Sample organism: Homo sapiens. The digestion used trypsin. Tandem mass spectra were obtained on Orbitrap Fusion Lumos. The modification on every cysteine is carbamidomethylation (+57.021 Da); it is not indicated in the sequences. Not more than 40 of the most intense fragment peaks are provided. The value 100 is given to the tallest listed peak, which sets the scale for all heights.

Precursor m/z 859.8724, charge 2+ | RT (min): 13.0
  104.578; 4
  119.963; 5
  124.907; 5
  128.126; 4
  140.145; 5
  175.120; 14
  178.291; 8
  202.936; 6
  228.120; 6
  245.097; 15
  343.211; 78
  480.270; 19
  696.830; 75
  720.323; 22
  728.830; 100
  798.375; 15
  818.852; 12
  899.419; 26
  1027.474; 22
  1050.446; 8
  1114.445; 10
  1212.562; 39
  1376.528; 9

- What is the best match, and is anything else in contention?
  FDPM(ox)GQQTCSAHPAR - confident, 99%

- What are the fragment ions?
  728.830 y13 2+, 343.211 y3, 696.830 y13-CH4SO 2+, 1212.562 y11, 899.419 y8, 720.323 y13-NH3 2+, 1027.474 y9, 480.270 y4, 798.375 y7, 245.097 b2-H2O, 175.120 y1

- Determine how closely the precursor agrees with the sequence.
  The m/z should be 859.8723 in theory, so the error is +0.1 ppm.

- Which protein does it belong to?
  H/ACA ribonucleoprotein complex subunit 3 (NOP10, Q9NPE3), residues 20 to 34.

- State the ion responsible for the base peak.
  At m/z 728.830: y13 2+, corresponding to the last 13 residues (PMGQQTCSAHPAR), charge 2+.

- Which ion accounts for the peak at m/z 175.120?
  The annotation at m/z 175.120 is y1, which stands for the last residue (R), charge 1+.